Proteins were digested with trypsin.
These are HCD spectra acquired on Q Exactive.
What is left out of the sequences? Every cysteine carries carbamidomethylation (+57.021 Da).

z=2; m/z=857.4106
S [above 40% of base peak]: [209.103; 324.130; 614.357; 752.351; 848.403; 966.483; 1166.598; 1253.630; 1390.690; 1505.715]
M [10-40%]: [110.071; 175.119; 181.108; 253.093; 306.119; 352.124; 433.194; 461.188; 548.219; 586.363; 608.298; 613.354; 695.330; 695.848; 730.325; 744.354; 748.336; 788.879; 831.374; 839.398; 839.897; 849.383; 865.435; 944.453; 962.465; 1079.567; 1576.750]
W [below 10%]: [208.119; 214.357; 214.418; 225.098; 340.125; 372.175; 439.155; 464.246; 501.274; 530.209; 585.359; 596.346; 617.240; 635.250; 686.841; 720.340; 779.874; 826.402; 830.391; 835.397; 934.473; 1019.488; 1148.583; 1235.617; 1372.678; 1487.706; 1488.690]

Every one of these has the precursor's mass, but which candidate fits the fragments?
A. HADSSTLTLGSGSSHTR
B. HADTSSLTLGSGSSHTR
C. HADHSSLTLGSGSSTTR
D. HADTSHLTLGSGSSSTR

C. Matches (b and y ions) = 8 for A, 8 for B, 24 for C and 8 for D.

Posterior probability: 0.99
What each peak is: imm(H) = 110.071, y1 = 175.119, a2 = 181.108, b2 = 209.103, int HS = 225.098, int DH = 253.093, b3-18 = 306.119, b3 = 324.130, int DHS = 340.125, a4 = 433.194, b4 = 461.188, y4 = 464.246, b5-18 = 530.209, b5 = 548.219, y6 = 608.298, b6-18 = 617.240, b6 = 635.250, y14-18^2 = 686.841, y7 = 695.330, y14^2 = 695.848, a7 = 720.340, b7-18 = 730.325, y15-18^2 = 744.354, b7 = 748.336, y8 = 752.351, y16-18^2 = 779.874, y16^2 = 788.879, b8-18 = 831.374, precursor-18^2 = 848.403, b8 = 849.383, y9 = 865.435, a9 = 934.473, b9-18 = 944.453, b9 = 962.465, y10 = 966.483, b10 = 1019.488, y11 = 1079.567, y12-18 = 1148.583, y12 = 1166.598, y13-18 = 1235.617, y13 = 1253.630, y14-18 = 1372.678, y14 = 1390.690, y15-18 = 1487.706, y15-17 = 1488.690, y15 = 1505.715, y16 = 1576.750